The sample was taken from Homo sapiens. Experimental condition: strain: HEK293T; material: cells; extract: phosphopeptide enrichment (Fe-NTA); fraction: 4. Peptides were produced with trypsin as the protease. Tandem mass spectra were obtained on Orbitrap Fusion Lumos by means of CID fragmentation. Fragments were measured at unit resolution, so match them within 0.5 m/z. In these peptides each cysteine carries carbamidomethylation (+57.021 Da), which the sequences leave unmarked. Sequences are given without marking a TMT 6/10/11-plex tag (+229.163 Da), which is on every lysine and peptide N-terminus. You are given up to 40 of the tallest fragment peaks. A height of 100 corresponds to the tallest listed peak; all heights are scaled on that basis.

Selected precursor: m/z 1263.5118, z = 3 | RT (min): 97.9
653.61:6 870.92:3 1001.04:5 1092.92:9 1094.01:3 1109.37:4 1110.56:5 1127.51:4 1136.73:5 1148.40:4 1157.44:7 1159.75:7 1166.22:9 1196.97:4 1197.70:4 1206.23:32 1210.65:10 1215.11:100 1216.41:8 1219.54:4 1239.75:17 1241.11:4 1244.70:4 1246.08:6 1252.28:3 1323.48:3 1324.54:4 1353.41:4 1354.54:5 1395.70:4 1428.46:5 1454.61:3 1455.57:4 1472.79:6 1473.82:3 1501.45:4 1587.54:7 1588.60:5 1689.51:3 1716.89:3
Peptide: EPGGYDSSSTLMSSELETTSFFDSDEDDS[+79.9663]TSR
P(correct): 15%
Competing matches: EPGGYDSSSTLMSSELETTSFFDSDEDDSTS[+79.9663]R (15%); EPGGYDSSSTLMSSELETTSFFDS[+79.9663]DEDDSTSR (15%); EPGGYDSSSTLMSSELETTSFFDSDEDDST[+79.9663]SR (10%)
The doubt is over which residue is modified.
Marked peaks (top candidate): 1092.92 -> b19-H2O(2+) or b19-NH3(2+), 1109.37 -> b9, 1206.23 -> y10, 1210.65 -> b10, 1241.11 -> y22-H3PO4(2+), 1323.48 -> b11, 1353.41 -> y11, 1454.61 -> b12, 1587.54 -> y13, 1588.60 -> y13 isotope